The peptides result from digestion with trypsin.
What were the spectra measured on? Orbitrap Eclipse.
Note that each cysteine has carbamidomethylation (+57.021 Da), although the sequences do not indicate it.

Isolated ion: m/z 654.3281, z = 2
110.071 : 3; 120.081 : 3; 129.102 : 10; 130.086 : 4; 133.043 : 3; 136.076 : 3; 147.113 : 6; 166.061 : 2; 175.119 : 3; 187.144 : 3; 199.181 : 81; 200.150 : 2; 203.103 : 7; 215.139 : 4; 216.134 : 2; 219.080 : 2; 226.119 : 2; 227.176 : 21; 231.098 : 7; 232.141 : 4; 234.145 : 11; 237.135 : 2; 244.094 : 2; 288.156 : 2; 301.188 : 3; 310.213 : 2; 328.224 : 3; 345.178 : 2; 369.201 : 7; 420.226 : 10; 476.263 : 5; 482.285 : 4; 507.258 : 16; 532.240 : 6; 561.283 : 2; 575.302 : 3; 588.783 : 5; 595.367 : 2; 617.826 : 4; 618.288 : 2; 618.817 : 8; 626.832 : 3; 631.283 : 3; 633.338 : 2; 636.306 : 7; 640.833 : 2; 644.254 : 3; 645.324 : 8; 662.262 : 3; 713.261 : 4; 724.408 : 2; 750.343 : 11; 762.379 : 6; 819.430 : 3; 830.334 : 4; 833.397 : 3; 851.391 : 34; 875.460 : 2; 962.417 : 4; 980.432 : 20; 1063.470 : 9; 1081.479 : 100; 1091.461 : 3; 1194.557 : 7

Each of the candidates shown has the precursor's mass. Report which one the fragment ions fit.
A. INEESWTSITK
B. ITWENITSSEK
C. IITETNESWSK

It's C: IITETNESWSK. b and y ions matched to peaks: 2 for A, 3 for B and 12 for C.

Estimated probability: 99%
Fragment assignments:
147.113 → y1+
234.145 → y2+
420.226 → y3+
507.258 → y4+
636.306 → y5+
750.343 → y6+
851.391 → y7+
980.432 → y8+
1081.479 → y9+
1194.557 → y10+
227.176 → b2+
328.224 → b3+
129.102 → y1-H2O+
130.086 → y1-NH3+
216.134 → y2-H2O+
618.288 → y5-H2O+
962.417 → y8-H2O+
1063.470 → y9-H2O+
532.240 → y9-H2O++
588.783 → y10-H2O++
310.213 → b3-H2O+
199.181 → a2+
645.324 → p-H2O++
187.144 → internal IT-CO
203.103 → internal TE-CO
215.139 → internal IT
231.098 → internal TE
244.094 → internal NE